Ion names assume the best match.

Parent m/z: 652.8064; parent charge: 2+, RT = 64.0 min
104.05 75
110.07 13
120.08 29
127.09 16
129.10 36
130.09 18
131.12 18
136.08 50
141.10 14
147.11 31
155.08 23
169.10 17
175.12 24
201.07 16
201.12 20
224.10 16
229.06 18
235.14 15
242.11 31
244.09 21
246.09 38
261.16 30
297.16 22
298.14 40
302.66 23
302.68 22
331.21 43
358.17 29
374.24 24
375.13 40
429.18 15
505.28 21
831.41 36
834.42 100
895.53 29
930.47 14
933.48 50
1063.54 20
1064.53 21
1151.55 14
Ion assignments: 147.11 y1+ +K, 261.16 y2+ +N, 374.24 y3+ +L, 505.28 y4+ +M, 831.41 y6+ +YY, 930.47 y7+ +V, 246.09 b2+ +MN, 375.13 b3+ +E, 129.10 y1-H2O+, 130.09 y1-NH3+, 229.06 b2-NH3+, 104.05 imm. M, 136.08 imm. Y
Candidate peptides:
#1 MNEVYYMLNK	high
Mods: none | Elemental formula: C58H89N13O17S2 | Theoretical neutral mass: 1303.5941 Da | Error: +3.2 ppm | Bonds covered: 7 of 9 | Neutral mass: 1303.598 Da | Residues the ladder does not order: M1-N2

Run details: The proteins underwent trypsin digestion. Fragmentation by HCD; spectra measured on Q Exactive HF.